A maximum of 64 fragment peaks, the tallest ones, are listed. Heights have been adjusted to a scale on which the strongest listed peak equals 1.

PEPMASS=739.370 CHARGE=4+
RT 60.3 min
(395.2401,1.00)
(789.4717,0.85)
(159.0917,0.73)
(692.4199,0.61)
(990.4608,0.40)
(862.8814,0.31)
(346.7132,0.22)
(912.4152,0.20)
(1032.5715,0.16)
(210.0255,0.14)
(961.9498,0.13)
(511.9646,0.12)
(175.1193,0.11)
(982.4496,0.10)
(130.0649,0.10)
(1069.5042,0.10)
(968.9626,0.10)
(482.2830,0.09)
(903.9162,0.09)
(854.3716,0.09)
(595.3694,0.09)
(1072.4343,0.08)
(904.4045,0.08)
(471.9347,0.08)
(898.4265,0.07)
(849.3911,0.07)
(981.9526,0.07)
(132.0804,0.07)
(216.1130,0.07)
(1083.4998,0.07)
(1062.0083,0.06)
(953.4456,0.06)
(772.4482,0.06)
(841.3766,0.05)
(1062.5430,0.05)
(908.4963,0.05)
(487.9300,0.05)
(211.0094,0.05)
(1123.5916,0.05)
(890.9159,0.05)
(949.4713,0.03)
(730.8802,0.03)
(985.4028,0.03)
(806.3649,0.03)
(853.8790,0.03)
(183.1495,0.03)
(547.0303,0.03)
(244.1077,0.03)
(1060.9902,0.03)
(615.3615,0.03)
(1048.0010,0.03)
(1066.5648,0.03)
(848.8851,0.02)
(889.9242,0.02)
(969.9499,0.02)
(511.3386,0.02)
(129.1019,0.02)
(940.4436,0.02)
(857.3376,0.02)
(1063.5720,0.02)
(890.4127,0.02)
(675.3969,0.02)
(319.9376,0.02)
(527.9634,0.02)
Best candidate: (carb)-SAESSSHQGASPPRSSQVVGWPPIGLHR
Probability correct: 0.30
Not ruled out: anything else 0.70
Neutral mass: 2953.451 Da
Peak assignments: 175.1193 = y1, 482.2830 = y4, 595.3694 = y5, 692.4199 = y6, 346.7132 = y6(2+), 789.4717 = y7, 395.2401 = y7(2+), 1032.5715 = y9, 857.3376 = b8, 985.4028 = b10, 1072.4343 = b11, 862.8814 = b17(2+), 912.4152 = b18(2+), 961.9498 = b19(2+), 990.4608 = b20(2+), 1083.4998 = b21(2+), 675.3969 = y6-NH3, 772.4482 = y7-NH3, 853.8790 = b17-H2O(2+), 854.3716 = b17-NH3(2+), 953.4456 = b19-NH3(2+), 981.9526 = b20-NH3(2+), 216.1130 = internal GW-CO, 244.1077 = internal GW, 615.3615 = internal PPIGLH, 159.0917 = immonium W, 982.4496 = b20-NH3(2+) isotope

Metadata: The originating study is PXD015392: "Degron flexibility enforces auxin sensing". The analysed material came from Arabidopsis thaliana. Digestion was done with trypsin. Source instrument: Q Exactive Plus.